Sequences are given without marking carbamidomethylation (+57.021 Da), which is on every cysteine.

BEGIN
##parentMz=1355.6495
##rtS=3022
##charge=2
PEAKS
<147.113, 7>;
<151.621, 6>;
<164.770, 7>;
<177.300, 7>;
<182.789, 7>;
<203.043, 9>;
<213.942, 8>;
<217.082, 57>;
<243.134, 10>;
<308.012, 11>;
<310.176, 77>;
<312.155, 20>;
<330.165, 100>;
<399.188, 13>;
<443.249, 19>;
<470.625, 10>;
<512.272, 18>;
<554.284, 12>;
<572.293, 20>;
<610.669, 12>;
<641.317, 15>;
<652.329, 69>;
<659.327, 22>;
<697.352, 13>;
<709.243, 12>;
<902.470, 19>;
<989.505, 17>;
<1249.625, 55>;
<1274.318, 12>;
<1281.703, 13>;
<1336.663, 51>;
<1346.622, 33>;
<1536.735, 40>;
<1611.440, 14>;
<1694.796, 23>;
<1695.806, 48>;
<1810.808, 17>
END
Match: SEILESLQDGTAESPYSHLGGIDYK picked at isotope +1
How sure: 85%
Also possible: SEILESLQ(deam)DGTAESPYSHLGGIDYK [5%]
The extra dalton could be deamidation or an isotope peak.
Modifications: none | Explained intensity: 79% | Cleavages seen: 14 of 24 | Organism: Homo sapiens | Precursor neutral mass: 2709.284 Da (M+1 peak) | Stretches of unproven order: S1-E2, L7-D9, G10-T11, A12-E13, P15-Y16, H18-L19, G20-D23
Ions assigned (top candidate):
147.113  y1
217.082  b2
243.134  internal EI
310.176  y2
312.155  b3-H2O
330.165  b3
443.249  b4
554.284  b5-H2O
572.293  b5
641.317  b6-H2O
652.329  y6
659.327  b6
902.470  y8
989.505  y9
1249.625  y11
1336.663  y12
1346.622  p-NH3^2
1536.735  y14
1694.796  y16
1695.806  y16 isotope

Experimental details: organism=Homo sapiens. Peptides were generated by digestion with trypsin. Fragmentation type: HCD.